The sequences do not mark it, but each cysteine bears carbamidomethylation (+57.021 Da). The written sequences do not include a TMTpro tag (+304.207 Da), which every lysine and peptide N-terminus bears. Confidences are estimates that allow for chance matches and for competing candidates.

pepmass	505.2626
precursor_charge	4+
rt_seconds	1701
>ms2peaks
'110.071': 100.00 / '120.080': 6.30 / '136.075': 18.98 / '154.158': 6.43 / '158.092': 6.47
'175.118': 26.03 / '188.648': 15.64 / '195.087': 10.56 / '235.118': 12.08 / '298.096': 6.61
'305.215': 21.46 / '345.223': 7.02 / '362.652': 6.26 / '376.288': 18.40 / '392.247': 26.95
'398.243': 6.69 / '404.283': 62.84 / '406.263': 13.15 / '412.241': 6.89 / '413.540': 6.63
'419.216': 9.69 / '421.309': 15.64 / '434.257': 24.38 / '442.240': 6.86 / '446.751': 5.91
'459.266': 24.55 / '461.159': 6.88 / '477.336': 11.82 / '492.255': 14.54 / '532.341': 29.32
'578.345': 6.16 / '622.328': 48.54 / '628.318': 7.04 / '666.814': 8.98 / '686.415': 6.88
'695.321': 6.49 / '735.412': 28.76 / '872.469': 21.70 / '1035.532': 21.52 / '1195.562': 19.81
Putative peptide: VQPGHCYHLYNGLR
How sure: secure, 99%
Other possibilities: nothing close
Modifications: only the fixed ones
Molecular formula: C84[13C]7H137N25[15N]2O23S
Theoretical neutral mass: 2017.0277 Da
Precursor error: -3.2 ppm
Bond coverage: 12 of 13
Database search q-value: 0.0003
From protein: ATP-dependent DNA/RNA helicase DHX36 (DHX36, Q9H2U1)
Organism: Homo sapiens
Observed mass: 2017.021 Da
Order not fixed by the main ion series: G12-L13
Labelled peaks:
110.071  imm H
136.075  imm Y
158.092  y(1)-NH3
175.118  y(1)
195.087  internal GH
298.096  internal HC
305.215  intact tag
345.223  y(3)
376.288  a(1)
404.283  b(1)
412.241  b(5)²⁺
442.240  y(4)-NH3
459.266  y(4)
461.159  internal HCY
492.255  b(6)²⁺
532.341  b(2)
622.328  y(5)
666.814  y(10)²⁺
686.415  b(4)
695.321  y(11)²⁺
735.412  y(6)
872.469  y(7)
1035.532  y(8)
1195.562  y(9)

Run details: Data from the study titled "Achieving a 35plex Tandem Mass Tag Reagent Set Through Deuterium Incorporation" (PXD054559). The sample is from Homo sapiens. The sample: material: cells. Enzyme used for proteolysis: trypsin. Fragmentation: HCD.